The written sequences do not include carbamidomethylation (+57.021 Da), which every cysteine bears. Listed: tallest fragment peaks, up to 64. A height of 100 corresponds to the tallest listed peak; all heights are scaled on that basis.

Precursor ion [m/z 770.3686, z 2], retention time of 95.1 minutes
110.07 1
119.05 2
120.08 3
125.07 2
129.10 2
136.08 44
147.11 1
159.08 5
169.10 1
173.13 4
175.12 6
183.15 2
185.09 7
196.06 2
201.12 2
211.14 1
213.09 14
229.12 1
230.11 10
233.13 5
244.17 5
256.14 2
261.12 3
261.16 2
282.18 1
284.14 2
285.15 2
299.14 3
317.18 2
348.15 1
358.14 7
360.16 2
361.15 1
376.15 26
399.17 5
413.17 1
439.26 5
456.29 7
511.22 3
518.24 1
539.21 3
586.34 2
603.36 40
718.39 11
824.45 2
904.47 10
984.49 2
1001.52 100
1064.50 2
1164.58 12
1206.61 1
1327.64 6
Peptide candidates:
  DPYYPWDFPALR: 0.99
PTMs: none
Chemical formula: C76H98N16O19
Explained intensity: 85%
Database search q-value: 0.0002
Protein's organism: Apis mellifera
Stretches of unproven order: D1-P2, P9-L11
Explained peaks: {"120.08": "imm(F)", "136.08": "imm(Y)", "169.10": "int. PA", "175.12": "y1", "185.09": "a2", "213.09": "b2", "233.13": "int. PY-CO", "256.14": "int. PW-CO", "261.12": "int. PY", "282.18": "int. PAL", "284.14": "int. PW", "348.15": "a3", "358.14": "b3-H2O", "360.16": "int. DFP", "376.15": "b3", "399.17": "int. PWD", "439.26": "y4-NH3", "456.29": "y4", "511.22": "a4", "539.21": "b4", "586.34": "y5-NH3", "603.36": "y5", "718.39": "y6", "904.47": "y7", "984.49": "y8-NH3", "1001.52": "y8", "1164.58": "y9", "1327.64": "y10"}

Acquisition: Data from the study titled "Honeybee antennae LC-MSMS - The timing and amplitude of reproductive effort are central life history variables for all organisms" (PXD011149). This sample is of Apis mellifera origin. Nurse bee antennae homogenized in liquid nitrogen, urea/thiourea/CHAPS lysis, trypsin digestion, high pH reversed-phase fractionation into 7 fractions; nano-LC-MS/MS on Q Exactive HF with EASY-nLC 1200; label-free quantification in PEAKS. The proteins underwent trypsin digestion.